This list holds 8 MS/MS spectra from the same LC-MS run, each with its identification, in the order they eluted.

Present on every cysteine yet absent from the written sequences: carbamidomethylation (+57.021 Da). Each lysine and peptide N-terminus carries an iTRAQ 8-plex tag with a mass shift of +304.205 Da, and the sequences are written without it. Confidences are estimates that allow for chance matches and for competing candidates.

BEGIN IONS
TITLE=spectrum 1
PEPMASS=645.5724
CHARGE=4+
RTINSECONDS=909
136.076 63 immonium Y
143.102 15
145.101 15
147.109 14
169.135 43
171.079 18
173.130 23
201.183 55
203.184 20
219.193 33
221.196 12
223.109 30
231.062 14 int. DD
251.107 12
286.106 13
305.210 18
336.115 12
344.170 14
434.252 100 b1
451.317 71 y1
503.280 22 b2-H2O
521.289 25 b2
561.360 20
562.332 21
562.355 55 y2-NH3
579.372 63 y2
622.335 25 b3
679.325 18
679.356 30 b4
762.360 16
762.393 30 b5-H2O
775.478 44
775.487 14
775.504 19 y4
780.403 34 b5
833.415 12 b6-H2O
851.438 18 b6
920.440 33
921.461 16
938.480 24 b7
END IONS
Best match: ESTGTASIDDTSYGDPVQK (firm)
Modifications: only the fixed ones
Formula: C95[13C]14H175N27[15N]2O42
Cleavages seen: 10 of 18

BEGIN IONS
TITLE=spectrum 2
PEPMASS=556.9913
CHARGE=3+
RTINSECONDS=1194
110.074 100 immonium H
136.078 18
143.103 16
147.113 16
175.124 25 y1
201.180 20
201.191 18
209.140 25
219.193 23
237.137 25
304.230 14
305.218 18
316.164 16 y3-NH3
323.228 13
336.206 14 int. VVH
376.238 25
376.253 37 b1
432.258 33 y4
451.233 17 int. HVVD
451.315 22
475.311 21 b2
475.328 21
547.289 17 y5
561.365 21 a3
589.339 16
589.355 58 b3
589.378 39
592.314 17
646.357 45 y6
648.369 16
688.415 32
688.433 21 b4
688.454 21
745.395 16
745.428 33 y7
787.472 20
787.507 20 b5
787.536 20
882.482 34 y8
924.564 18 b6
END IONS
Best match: AVNVVHVVDVTGR (firm)
Modifications: only the fixed ones
Formula: C66[13C]7H125N22[15N]O21
Cleavages seen: 10 of 12

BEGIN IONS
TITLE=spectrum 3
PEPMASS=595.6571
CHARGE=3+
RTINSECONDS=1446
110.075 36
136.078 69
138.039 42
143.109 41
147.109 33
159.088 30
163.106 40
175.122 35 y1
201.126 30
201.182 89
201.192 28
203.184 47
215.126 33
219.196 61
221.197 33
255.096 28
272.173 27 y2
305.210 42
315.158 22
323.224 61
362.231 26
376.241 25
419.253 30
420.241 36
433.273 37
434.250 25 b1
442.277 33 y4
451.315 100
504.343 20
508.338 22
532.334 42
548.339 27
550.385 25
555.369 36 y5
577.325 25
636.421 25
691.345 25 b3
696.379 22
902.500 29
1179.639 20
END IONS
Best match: EQEPEEALIAVPR (good)
Modifications: only the fixed ones
Formula: C71[13C]7H129N20[15N]O26
Cleavages seen: 6 of 12

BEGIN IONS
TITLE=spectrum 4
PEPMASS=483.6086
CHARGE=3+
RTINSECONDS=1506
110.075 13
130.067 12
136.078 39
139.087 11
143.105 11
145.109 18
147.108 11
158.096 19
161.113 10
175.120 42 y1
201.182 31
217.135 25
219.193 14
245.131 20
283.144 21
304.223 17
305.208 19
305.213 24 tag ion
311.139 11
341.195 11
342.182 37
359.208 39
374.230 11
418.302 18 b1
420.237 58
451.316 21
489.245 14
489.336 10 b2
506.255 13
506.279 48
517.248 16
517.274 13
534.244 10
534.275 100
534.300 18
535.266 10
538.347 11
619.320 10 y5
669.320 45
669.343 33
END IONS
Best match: LAQVNMELAR (good)
Modifications: only the fixed ones
Formula: C55[13C]7H109N18[15N]O18S
Cleavages seen: 4 of 9

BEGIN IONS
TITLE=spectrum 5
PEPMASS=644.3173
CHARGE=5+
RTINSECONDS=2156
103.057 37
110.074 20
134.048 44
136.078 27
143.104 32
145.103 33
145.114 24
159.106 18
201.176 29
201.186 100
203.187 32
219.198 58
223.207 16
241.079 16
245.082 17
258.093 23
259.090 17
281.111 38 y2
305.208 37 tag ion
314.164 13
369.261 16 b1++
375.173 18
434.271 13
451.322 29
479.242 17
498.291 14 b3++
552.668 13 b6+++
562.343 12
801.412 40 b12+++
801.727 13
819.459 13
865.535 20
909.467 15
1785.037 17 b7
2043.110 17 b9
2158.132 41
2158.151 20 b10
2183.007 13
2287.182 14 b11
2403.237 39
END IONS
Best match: KEEKVEEEEDEDFGMSLFD (good)
Modifications: only the fixed ones
Formula: C119[13C]21H217N30[15N]3O50S
Cleavages seen: 9 of 18

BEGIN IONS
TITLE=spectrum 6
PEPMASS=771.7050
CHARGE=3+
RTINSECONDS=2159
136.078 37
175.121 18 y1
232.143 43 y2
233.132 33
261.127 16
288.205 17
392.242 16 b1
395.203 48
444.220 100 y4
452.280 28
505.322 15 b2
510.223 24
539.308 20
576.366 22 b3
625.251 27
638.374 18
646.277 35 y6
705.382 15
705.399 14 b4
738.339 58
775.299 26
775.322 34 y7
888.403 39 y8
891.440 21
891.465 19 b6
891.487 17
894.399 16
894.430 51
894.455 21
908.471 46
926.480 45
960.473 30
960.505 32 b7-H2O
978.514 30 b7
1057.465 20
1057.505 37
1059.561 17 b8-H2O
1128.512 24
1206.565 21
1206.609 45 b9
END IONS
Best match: SLAEGESVEFAIESDPDGR via the M+1 peak (good)
Modifications: only the fixed ones
Formula: C91[13C]7H154N25[15N]O38
Cleavages seen: 13 of 18

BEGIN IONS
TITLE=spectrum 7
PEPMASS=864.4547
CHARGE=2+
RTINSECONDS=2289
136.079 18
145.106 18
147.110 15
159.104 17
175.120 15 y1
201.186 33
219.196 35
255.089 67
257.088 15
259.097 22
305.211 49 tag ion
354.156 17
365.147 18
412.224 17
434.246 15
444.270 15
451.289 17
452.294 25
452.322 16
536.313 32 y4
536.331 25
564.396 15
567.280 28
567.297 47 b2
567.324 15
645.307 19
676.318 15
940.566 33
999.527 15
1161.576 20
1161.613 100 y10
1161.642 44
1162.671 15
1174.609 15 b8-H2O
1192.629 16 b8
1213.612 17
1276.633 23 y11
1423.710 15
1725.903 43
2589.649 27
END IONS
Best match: FDPSQVVDVYVR (good)
Modifications: only the fixed ones
Formula: C72[13C]7H122N19[15N]O23
Cleavages seen: 4 of 11

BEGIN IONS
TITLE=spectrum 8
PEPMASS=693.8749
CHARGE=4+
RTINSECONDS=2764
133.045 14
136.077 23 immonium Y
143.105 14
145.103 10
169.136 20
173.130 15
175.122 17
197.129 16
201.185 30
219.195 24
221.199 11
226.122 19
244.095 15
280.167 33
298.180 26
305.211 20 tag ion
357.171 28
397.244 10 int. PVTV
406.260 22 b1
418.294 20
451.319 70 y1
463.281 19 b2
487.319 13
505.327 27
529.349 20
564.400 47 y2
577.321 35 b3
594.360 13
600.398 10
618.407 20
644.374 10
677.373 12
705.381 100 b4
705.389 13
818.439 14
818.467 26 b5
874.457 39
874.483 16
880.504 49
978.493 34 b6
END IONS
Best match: TGNQICPVTVLQDYSEVIK (good)
Modifications: only the fixed ones
Formula: C108[13C]14H202N30[15N]2O38S
Cleavages seen: 8 of 18

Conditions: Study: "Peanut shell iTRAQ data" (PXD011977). The material is from Arachis hypogaea. Sample conditions: run type: fraction series; material: shell; extract: high-pH reversed-phase peptide fraction; itraq channels: mixed treatment conditions. Peptides were produced with trypsin as the protease. Acquired on TripleTOF 5600.